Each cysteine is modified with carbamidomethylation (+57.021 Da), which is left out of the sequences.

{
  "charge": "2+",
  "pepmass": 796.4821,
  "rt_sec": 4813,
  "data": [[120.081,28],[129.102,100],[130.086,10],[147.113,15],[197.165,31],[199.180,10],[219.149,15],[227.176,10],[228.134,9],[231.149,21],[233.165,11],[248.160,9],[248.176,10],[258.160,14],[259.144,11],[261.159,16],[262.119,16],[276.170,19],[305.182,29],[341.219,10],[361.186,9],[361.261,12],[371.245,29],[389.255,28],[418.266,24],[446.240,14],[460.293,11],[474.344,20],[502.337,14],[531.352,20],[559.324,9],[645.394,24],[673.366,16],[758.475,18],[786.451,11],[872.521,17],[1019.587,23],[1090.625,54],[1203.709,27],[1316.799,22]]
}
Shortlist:
1. KFLIAFNINLLGTK (confidence 0.99)
PTMs: none
Elemental formula: C77H126N18O18
Mass error: -0.1 ppm
Share of listed intensity explained: 85%
Bond coverage: 12 of 13
Source protein: Formimidoyltransferase-cyclodeaminase (FTCD, O95954)
Residues: 180-193
Species: Homo sapiens
Measured neutral mass: 1590.950 Da
Peak labels: 147.113 -> y1; 248.160 -> y2; 305.182 -> y3; 418.266 -> y4; 531.352 -> y5; 645.394 -> y6; 758.475 -> y7; 872.521 -> y8; 1019.587 -> y9; 1090.625 -> y10; 1203.709 -> y11; 1316.799 -> y12; 276.170 -> b2; 389.255 -> b3; 502.337 -> b4; 129.102 -> y1-18; 130.086 -> y1-17; 258.160 -> b2-18; 259.144 -> b2-17; 371.245 -> b3-18; 248.176 -> a2; 361.261 -> a3; 474.344 -> a4; 199.180 -> int(LI-28); 227.176 -> int(LI); 228.134 -> int(NI); 233.165 -> int(FL-28); 261.159 -> int(FL); 262.119 -> int(FN); 341.219 -> int(INL); 446.240 -> int(IAFN); 120.081 -> imm. F

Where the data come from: The sample under study is from Homo sapiens. Cleaved with trypsin. Precursors were fragmented using HCD.